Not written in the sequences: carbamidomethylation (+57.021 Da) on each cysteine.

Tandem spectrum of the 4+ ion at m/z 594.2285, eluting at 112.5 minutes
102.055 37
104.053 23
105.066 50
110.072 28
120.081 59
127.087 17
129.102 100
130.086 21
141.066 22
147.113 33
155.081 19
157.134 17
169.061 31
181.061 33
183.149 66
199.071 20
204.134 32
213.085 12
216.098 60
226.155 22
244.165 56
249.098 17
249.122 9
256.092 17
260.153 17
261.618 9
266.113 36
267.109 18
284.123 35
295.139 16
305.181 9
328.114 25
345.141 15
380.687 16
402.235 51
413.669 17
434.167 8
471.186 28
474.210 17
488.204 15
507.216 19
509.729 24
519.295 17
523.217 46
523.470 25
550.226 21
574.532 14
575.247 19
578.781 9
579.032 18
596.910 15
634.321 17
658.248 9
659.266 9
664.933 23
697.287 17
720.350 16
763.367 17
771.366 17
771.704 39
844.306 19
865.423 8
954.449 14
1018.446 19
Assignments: 102.055 (a1) | 104.053 (immonium M) | 110.072 (immonium H) | 120.081 (immonium F) | 129.102 (y1-H2O) | 130.086 (y1-NH3) | 147.113 (y1) | 169.061 (b2-H2O) | 226.155 (y2-H2O) | 244.165 (y2) | 260.153 (y4 2+) | 266.113 (b3-H2O) | 284.123 (b3) | 474.210 (y8-H3PO4 2+) | 509.729 (y9-H3PO4 2+) | 519.295 (y4) | 550.226 (internal-PGEEH) | 575.247 (y10-H3PO4 2+) | 634.321 (y5) | 697.287 (y12-H3PO4 2+) | 763.367 (y6) | 1018.446 (y9-H3PO4)
Possible sequences:
- EGPGEEHFEDMAS[+79.9663]DEDM[+15.9949]KPK, 99%
Formula: C94H141N24O42PS2
Precursor error: +1.5 ppm
Intensity explained: 42%
Backbone bonds with an ion: 6 of 19
From protein: AT-rich interactive domain-containing protein 3A (ARID3A, Q99856)
Residues: 107-126
Taxon: Homo sapiens
Residues the ladder does not order: E1-P3, G4-D14, M17-K18

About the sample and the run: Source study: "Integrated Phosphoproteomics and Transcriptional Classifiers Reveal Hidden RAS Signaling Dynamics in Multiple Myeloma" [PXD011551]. The sample analysed here came from Homo sapiens. Sample details: health: multiple myeloma; strain: AMO-1; extract: phosphopeptide enrichment (Fe3+-IMAC). The protein sample was treated with trypsin for digestion. Instrument = Q Exactive Plus; fragmentation = HCD.